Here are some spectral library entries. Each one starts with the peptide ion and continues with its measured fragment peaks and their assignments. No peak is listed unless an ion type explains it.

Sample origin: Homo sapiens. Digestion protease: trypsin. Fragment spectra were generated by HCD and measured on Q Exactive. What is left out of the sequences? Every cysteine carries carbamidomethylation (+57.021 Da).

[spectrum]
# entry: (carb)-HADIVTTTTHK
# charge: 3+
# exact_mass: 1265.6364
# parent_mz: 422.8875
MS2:
181.072,19(b1) 252.109,10(b2) 266.161,23(y2-H2O) 284.172,33(y2) 340.163,7(internal-TTH) 367.136,100(b3) 385.219,21(y3) 452.226,25(a4) 480.221,58(b4) 486.270,25(y4)
579.290,7(b5) 587.314,24(y5) 688.361,55(y6)
Certainty: 0.90